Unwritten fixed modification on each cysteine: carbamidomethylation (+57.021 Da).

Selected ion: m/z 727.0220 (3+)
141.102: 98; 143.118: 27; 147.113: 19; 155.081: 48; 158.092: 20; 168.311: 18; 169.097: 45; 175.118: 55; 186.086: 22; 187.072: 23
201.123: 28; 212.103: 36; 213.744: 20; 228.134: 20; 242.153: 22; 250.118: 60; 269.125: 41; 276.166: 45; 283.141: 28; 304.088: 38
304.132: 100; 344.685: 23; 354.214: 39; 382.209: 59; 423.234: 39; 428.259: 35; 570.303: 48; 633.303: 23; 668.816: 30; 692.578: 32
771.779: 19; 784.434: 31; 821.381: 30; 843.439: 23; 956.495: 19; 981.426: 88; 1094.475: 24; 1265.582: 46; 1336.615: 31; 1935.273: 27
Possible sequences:
1. APGGGLLYNAGNICNHFFTR [fairly confident, 90%]
Chemical formula: C97H143N29O27S; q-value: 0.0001; From protein: UDP-N-acetylglucosamine pyrophosphorylase 1 like 1 (UAP1L1, A0AAA9SCQ9); Taxon: Bos taurus; Precursor neutral mass: 2178.044 Da
Peaks accounted for: a2 (141.102); int. PG (155.081); y1-NH3 (158.092); b2 (169.097); y1 (175.118); int. NA (186.086); int. PGG (212.103); int. NI (228.134); int. PGGG (269.125); y2 (276.166); b4 (283.141); int. PGGGL (382.209); y3 (423.234); y4 (570.303); y10^2 (633.303); y11^2 (668.816); b9 (843.439); y7 (981.426); y10 (1265.582); y11 (1336.615)

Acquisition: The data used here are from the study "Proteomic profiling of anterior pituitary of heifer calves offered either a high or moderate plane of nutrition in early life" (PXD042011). This sample is of Bos taurus origin. Sample details: material: anterior pituitary; treatment: high plane of nutrition; time: 21 weeks of age. Digestion enzyme: trypsin. How were the spectra acquired? On Q Exactive HF, using HCD.